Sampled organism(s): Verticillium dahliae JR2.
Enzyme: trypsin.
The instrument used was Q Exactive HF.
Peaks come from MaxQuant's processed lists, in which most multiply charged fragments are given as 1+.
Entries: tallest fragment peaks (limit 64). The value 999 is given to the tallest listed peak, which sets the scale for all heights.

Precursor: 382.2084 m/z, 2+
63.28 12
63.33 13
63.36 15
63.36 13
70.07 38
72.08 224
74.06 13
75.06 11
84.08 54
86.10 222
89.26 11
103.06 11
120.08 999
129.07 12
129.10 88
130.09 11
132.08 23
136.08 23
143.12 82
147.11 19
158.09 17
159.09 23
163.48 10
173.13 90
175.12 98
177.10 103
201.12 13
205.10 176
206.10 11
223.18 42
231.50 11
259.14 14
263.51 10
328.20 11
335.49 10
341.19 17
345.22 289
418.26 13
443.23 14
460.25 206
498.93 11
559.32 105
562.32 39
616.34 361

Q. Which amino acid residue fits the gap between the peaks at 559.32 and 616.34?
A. Measured gap 57.02 versus residue mass 57.02: a match to glycine (G).

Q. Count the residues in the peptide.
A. A total of 7 residues.

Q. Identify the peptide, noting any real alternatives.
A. FGVDGLR (almost certain)

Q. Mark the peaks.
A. V immonium = 72.08 | L/I immonium = 86.10 | F immonium = 120.08 | y1-17 = 158.09 | y1 = 175.12 | a2 = 177.10 | b2 = 205.10 | b2+i = 206.10 | y3-17 = 328.20 | y3 = 345.22 | y4-17 = 443.23 | y4 = 460.25 | y5 = 559.32 | y6 = 616.34

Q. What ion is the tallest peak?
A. The signal at m/z 120.08 is annotated F immonium: the immonium ion of phenylalanine.